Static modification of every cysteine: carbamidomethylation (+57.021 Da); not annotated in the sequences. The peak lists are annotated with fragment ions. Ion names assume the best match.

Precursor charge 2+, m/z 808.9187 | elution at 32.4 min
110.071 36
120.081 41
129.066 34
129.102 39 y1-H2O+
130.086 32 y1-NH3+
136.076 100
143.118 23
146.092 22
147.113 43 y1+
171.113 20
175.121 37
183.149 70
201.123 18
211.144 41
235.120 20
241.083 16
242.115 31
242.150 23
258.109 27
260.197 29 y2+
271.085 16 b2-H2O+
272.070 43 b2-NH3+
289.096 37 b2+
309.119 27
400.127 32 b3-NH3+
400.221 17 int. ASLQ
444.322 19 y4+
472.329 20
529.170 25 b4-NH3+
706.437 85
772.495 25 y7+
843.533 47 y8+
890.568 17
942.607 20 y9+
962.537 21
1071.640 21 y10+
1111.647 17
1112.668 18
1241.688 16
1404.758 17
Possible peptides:
1. QCQEEVASLQAILK: secure
Mods: only the fixed ones; Elemental formula: C68H117N19O24S; Theoretical neutral mass: 1615.8240 Da; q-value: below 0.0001; Protein: Rab GTPase-binding effector protein 2 (RABEP2, Q9H5N1); Location: 78-91; Protein's organism: Homo sapiens

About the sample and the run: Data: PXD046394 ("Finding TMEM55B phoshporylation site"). The specimen is from Homo sapiens. GFP-Trap immunoprecipitation from U2OS lysates, SDS-PAGE, and excision of gel bands. Proteins were reduced with TCEP, alkylated with chloroacetamide and digested with chymotrypsin. Analysed by nanoLC on an Orbitrap Fusion Lumos; phosphosites scored with Mascot/ptmRS. Recorded for this sample: strain: U2OS; material: cells; genotype: TMEM55B wild type-GFP expression (adenovirus); treatment: sodium arsenite; dose: 300 µM; time: 2 h; extract: GFP pull-down, gel band, chymotrypsin digest. Note that the data were acquired on Orbitrap Fusion Lumos with HCD fragmentation.